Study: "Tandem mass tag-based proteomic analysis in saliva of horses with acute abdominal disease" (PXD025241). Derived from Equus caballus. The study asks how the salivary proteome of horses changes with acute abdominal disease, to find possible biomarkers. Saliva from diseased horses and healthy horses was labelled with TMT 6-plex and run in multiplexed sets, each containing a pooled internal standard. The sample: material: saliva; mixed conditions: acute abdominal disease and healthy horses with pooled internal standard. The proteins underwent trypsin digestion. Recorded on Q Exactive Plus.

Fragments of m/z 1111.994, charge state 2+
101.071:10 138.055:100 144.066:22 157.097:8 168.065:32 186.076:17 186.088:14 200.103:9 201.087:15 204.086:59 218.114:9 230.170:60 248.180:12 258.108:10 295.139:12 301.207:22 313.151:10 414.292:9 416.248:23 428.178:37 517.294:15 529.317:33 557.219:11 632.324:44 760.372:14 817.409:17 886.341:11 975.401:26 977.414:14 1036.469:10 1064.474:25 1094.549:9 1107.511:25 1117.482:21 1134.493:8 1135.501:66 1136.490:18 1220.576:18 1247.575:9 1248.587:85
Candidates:
#1 [TMT6plex]-WTDQGC[Carbamidomethyl]SALPSQDEGSGQA	99%
Elemental formula: C88[13C]4H140N25[15N]O36S
Theoretical neutral mass: 2221.9749 Da
Protein: Polymeric immunoglobulin receptor (PIGR, A0A9L0T780)
Location: 600-618
Precursor neutral mass: 2221.973 Da
Cleavage: one end was not made by the enzyme
Peak annotations:
* 218.114 = y(2) +QA
* 975.401 = y(10)
* 416.248 = b(1) +[TMT6plex]-W
* 517.294 = b(2) +T
* 632.324 = b(3) +D
* 760.372 = b(4) +Q
* 817.409 = b(5) +G
* 1064.474 = b(7) +C[Carbamidomethyl]S
* 1135.501 = b(8) +A
* 1248.587 = b(9) +L
* 200.103 = y(2)-H2O
* 201.087 = y(2)-NH3
* 258.108 = y(3)-NH3
* 1117.482 = b(8)-H2O
* 1036.469 = a(7)
* 1107.511 = a(8)
* 295.139 = internal-PSQ-H2O
* 313.151 = internal-PSQ
* 428.178 = internal-PSQD
* 557.219 = internal-PSQDE
* 101.071 = immonium Q
* 230.170 = intact tag